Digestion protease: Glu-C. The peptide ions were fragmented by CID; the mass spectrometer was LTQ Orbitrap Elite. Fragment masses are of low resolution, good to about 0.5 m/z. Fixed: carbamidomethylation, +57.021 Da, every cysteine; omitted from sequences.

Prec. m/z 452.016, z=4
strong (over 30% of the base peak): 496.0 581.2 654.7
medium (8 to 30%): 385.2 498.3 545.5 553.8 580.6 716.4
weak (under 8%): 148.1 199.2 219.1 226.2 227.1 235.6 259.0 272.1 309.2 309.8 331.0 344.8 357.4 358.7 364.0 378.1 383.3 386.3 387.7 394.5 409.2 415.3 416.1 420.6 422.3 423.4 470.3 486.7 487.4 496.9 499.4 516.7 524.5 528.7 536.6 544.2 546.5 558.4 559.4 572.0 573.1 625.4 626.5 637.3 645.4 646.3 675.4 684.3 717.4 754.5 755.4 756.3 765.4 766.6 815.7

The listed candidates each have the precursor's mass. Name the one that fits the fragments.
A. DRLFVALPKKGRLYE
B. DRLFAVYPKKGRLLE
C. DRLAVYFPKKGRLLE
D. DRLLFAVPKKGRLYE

Answer: D

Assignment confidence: near certain, 99%
What each peak is: y8++ at 496.0; y10++ at 581.2; y11++ at 654.7; y9++ at 545.5; b4 at 498.3; b6 at 716.4; b14+++ at 553.8; b3 at 385.2; b5 at 645.4; b4 isotope at 499.4; y6 at 765.4; b6 isotope at 717.4; y5 at 637.3; b5 isotope at 646.3; b3 isotope at 386.3; y1 at 148.1; b2 at 272.1